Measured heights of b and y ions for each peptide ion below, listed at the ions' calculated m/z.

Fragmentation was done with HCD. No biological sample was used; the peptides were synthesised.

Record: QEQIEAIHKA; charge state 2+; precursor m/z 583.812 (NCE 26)
218.150 [66][y2]  258.108 [68][b2]  355.209 [62][y3]
455.261 [21][y8(2+)]  468.293 [31][y4]  539.330 [48][y5]
668.373 [100][y6]  781.457 [81][y7]  909.515 [74][y8]

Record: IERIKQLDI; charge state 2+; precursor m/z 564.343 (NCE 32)
132.102 [10][y1]  243.134 [8][b2]  247.129 [31][y2]
320.711 [2][b5(2+)]  360.213 [5][y3]  384.740 [39][b6(2+)]
399.235 [22][b3]  441.282 [49][b7(2+)]  443.279 [6][y7(2+)]
488.271 [3][y4]  498.795 [100][b8(2+)]  507.801 [67][y8(2+)]
512.319 [13][b4]  616.366 [5][y5]  640.414 [56][b5]
729.451 [2][y6]  768.473 [54][b6]  881.557 [20][b7]
885.552 [7][y7]  996.584 [18][b8]  1014.594 [16][y8]

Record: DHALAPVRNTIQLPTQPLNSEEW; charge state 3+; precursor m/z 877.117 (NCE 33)
205.097 [44][y1]  253.093 [99][b2]  324.130 [100][b3]
334.140 [15][y2]  430.741 [1][b8(2+)]  437.214 [48][b4]
463.182 [2][y3]  487.762 [1][b9(2+)]  508.251 [51][b5]
538.286 [24][b10(2+)]  550.214 [2][y4]  594.828 [14][b11(2+)]
605.304 [1][b6]  658.857 [81][b12(2+)]  664.257 [2][y5]
704.373 [1][b7]  715.399 [37][b13(2+)]  763.926 [2][b14(2+)]
777.341 [1][y6]  814.449 [5][b15(2+)]  874.394 [27][y7]
878.479 [9][b16(2+)]  927.005 [1][b17(2+)]  974.517 [1][b9]
983.547 [1][b18(2+)]  1002.453 [1][y8]  1040.568 [1][b19(2+)]
1075.564 [3][b10]  1084.085 [1][b20(2+)]  1188.648 [8][b11]
1200.553 [4][y10]  1213.127 [1][b22(2+)]  1316.707 [4][b12]
1429.791 [1][b13]

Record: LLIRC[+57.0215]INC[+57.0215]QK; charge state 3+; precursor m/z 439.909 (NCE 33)
147.113 [94][y1]  227.175 [20][b2]  275.171 [13][y2]
435.202 [14][y3]  442.263 [15][b7(2+)]  489.734 [23][y7(2+)]
546.276 [100][y8(2+)]  549.245 [15][y4]  602.818 [77][y9(2+)]
656.391 [18][b5]  978.461 [9][y7]

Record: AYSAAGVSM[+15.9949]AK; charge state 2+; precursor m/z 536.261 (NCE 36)
147.113 [10][y1]  218.150 [23][y2]  235.108 [100][b2]
304.657 [1][y6(2+)]  322.140 [40][b3]  365.185 [28][y3]
393.177 [7][b4]  452.217 [79][y4]  464.214 [2][b5]
551.286 [17][y5]  608.307 [89][y6]  679.344 [71][y7]
750.381 [28][y8]  837.413 [54][y9]  1000.477 [1][y10]

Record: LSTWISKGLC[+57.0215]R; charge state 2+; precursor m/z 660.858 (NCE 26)
175.119 [6][y1]  201.123 [7][b2]  302.171 [5][b3]
335.150 [5][y2]  417.237 [6][y7(2+)]  448.234 [5][y3]
488.250 [18][b4]  505.255 [36][y4]  510.276 [38][y8(2+)]
560.800 [60][y9(2+)]  601.334 [6][b5]  604.316 [47][y10(2+)]
633.350 [20][y5]  688.366 [2][b6]  720.382 [100][y6]
816.461 [4][b7]  833.466 [56][y7]  873.483 [3][b8]
1019.545 [20][y8]  1120.593 [8][y9]  1207.625 [3][y10]

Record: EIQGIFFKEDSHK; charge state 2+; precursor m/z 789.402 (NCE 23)
147.113 [29][y1]  371.204 [76][y3]  428.214 [29][b4]
486.231 [22][y4]  541.298 [25][b5]  668.338 [77][y11(2+)]
716.349 [32][b12(2+)]  1037.505 [100][y8]  1207.599 [91][b10]
1207.611 [91][y10]

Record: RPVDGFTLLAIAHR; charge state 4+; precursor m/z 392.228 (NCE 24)
175.119 [23][y1]  192.111 [7][y3(2+)]  234.632 [5][b4(2+)]
248.653 [13][y4(2+)]  254.161 [36][b2]  284.172 [18][y5(2+)]
298.855 [6][y8(3+)]  312.178 [27][y2]  340.714 [53][y6(2+)]
353.230 [35][b3]  383.215 [77][y3]  387.201 [13][b7(2+)]
397.256 [24][y7(2+)]  447.780 [35][y8(2+)]  468.257 [33][b4]
496.299 [54][y4]  521.314 [4][y9(2+)]  525.278 [96][b5]
549.825 [4][y10(2+)]  567.336 [100][y5]  672.346 [31][b6]
680.420 [59][y6]  773.394 [12][b7]

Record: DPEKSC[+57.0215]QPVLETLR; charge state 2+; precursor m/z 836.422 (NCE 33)
175.119 [11][y1]  213.087 [17][b2]  288.203 [3][y2]
342.130 [23][b3]  389.251 [14][y3]  470.225 [9][b4]
518.293 [11][y4]  521.237 [4][b9(2+)]  557.257 [9][b5]
631.377 [14][y5]  665.861 [50][y11(2+)]  717.287 [3][b6]
778.909 [100][y13(2+)]  827.499 [84][y7]  845.346 [8][b7]
955.557 [21][y8]  1041.467 [2][b9]  1115.588 [38][y9]
1154.551 [1][b10]  1202.620 [99][y10]  1283.594 [2][b11]
1330.715 [15][y11]  1459.757 [6][y12]

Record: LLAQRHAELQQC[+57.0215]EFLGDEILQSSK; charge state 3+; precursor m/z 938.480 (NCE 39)
147.113 [36][y1]  225.121 [13][y4(2+)]  227.175 [54][b2]
234.145 [29][y2]  321.177 [77][y3]  360.219 [13][b6(2+)]
395.738 [30][b7(2+)]  449.235 [45][y4]  460.259 [87][b8(2+)]
516.801 [26][b9(2+)]  562.320 [59][y5]  580.830 [57][b10(2+)]
582.372 [44][b5]  644.860 [24][b11(2+)]  675.404 [11][y6]
719.431 [23][b6]  789.396 [36][b13(2+)]  790.468 [27][b7]
919.511 [100][b8]  976.495 [29][y9]  1032.595 [47][b9]
1089.579 [17][y10]  1160.653 [39][b10]  1288.712 [11][b11]

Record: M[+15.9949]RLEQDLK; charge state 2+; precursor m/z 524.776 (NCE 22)
147.113 [14][y1]  260.197 [94][y2]  375.224 [1][y3]
395.182 [4][b6(2+)]  451.724 [1][b7(2+)]  503.282 [5][y4]
546.270 [6][b4]  674.329 [1][b5]  745.409 [1][y6]
789.356 [100][b6]  902.440 [21][b7]